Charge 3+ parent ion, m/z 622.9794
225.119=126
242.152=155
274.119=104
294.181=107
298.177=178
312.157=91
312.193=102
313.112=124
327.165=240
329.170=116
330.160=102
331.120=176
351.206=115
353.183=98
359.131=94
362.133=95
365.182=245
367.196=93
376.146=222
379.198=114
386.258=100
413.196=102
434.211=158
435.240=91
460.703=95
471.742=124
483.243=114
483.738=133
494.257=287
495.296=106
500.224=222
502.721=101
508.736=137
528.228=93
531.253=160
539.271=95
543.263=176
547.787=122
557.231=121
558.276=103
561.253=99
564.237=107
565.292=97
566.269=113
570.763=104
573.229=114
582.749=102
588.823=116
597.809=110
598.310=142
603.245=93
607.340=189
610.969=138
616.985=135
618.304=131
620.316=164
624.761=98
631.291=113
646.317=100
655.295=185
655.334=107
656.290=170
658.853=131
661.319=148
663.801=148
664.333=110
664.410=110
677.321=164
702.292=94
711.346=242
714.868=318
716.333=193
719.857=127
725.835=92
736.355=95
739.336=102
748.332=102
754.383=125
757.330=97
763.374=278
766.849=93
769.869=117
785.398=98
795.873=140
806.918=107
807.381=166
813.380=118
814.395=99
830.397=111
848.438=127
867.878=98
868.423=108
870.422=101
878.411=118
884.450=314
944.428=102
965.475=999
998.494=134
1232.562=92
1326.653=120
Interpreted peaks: 294.181 y2, 494.257 y4, 607.340 y5, 868.423 y7, 965.475 y8, 483.243 y8^2, 597.809 y10^2, 655.334 y11^2, 813.380 y14^2, 242.152 b2, 646.317 y11-H2O^2, 413.196 b4-NH3, 655.295 b6-H2O, 656.290 b6-NH3, 757.330 b7-NH3, 884.450 b8-H2O, 616.985 precursor-H2O^3, 598.310 y10^2 isotope
Leading candidate: QLTSQDTKPTC[Carbamidomethyl]LAEFK
Certainty: 0.99
Modified residues: carbamidomethylation on C11
Chemical formula: C80H131N21O28S
Theoretical neutral mass: 1865.9193 Da
Mass error: -1.6 ppm
Explained intensity: 25%
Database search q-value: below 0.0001
Protein's organism: Mus musculus
Observed mass: 1865.916 Da
Residues the ladder does not order: Q1-L2, T3-Q5, T7-K8, T10-C11, A13-E14, F15-K16

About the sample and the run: Taxon: Mus musculus. Experimental condition: material: spleen macrophages; health: beta-thalassemia; genotype: Hbbth3/+ (heterozygous beta1/beta2 globin deletion). Protease: trypsin. Instrument: timsTOF Pro 2.